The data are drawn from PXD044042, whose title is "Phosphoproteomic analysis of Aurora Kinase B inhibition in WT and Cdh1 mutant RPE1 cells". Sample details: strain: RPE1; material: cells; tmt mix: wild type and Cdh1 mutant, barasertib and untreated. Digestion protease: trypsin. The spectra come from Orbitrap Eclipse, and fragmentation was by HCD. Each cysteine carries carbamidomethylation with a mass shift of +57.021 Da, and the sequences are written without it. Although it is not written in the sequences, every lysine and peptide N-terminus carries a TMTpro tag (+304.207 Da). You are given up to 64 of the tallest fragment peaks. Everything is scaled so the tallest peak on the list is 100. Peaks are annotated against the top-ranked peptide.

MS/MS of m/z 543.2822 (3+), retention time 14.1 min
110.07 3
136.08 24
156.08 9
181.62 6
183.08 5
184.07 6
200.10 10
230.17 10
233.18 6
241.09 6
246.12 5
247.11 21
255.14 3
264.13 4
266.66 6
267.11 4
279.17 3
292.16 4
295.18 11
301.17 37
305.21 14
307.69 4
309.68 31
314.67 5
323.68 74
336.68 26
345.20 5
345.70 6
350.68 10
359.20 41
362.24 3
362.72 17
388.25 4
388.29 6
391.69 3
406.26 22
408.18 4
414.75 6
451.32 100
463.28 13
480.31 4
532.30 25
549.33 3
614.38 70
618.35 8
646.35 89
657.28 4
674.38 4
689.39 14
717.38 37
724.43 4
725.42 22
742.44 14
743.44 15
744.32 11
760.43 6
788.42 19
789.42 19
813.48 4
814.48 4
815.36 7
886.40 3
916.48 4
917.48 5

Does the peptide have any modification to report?
Modified: yes (phosphorylation on S3).

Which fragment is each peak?
  451.32 y1
  646.35 b4-H3PO4
  614.38 y2
  717.38 b5-H3PO4
  532.30 b3-H3PO4
  136.08 Imm-Y
  406.26 b1
  725.42 y3-NH3
  788.42 b6-H3PO4
  789.42 b6-H3PO4 13C
  305.21 cleaved tag
  742.44 y3
  463.28 b2
  744.32 b4
  200.10 int AQ
  815.36 b5
  916.48 b7-H3PO4
  307.69 y2++
  813.48 y4
  724.43 y3-H2O
  886.40 b6

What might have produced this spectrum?
TGS[Phospho]NAAQYK
ID confidence: near certain, 99%

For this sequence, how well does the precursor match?
Calc. m/z 543.2827, error -1.0 ppm.

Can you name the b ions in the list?
b1, b2, b4, b5 and b6.

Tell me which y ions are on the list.
y1, y2, y3 and y4.

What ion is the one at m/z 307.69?
The identity of the m/z 307.69 peak is y2++: the last 2 residues (YK), charge 2+.